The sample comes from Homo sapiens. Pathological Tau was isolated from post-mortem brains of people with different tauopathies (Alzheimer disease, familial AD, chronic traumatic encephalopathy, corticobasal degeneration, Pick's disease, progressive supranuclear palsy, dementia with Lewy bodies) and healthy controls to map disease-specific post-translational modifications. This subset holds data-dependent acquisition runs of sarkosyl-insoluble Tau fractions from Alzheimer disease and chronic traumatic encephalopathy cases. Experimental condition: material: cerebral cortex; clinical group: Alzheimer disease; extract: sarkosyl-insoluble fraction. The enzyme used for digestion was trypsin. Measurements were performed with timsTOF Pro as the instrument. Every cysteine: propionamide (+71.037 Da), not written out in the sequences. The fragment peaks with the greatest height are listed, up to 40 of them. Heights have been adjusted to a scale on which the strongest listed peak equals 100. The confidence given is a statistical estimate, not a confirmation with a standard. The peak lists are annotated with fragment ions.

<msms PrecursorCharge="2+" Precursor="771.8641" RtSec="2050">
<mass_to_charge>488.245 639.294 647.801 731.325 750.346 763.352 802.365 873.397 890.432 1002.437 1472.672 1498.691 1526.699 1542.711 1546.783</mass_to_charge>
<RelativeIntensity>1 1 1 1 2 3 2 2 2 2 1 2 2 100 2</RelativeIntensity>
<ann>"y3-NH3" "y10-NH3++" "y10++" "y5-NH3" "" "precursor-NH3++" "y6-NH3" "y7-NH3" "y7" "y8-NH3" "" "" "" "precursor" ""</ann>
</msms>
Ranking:
  FTFQEAANECRR (confidence 60%)